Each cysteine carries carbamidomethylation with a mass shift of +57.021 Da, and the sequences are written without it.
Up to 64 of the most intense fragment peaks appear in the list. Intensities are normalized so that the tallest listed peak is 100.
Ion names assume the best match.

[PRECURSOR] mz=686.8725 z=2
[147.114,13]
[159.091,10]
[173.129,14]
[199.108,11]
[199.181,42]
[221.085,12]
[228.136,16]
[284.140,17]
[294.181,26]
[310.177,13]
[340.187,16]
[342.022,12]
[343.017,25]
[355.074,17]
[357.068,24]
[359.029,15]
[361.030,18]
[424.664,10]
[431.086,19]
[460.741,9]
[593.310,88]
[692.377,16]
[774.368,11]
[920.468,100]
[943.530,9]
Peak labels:
- 147.114: y1
- 310.177: y2
- 593.310: y4
- 692.377: y5
- 920.468: y7
- 460.741: y7++
- 340.187: b3
- 199.108: a2
- 284.140: internal-PW
- 774.368: internal-PMVPWY
- 159.091: Imm-W
Assignment: EPLIPMVPWYK
Estimated probability: 0.99
Modifications: none | Molecular formula: C68H101N13O15S | Monoisotopic mass: 1371.7261 Da | Mass error: +3.2 ppm | Matched intensity: 54% | Bond coverage: 6 of 10 | Order not fixed by the main ion series: E1-L3, P5-M6, P8-W9

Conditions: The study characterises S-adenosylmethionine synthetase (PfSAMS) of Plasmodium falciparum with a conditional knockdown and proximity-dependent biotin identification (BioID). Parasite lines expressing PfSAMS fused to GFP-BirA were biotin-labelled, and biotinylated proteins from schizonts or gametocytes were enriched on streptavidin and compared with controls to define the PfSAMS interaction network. Sample details: organism: Plasmodium falciparum; strain: NF54; extract: streptavidin pull-down of biotinylated proteins; method: nanoLC-MS/MS Orbitrap Exploris 480 DDA positive mode. Protease: trypsin. For these spectra the fragmentation method was HCD.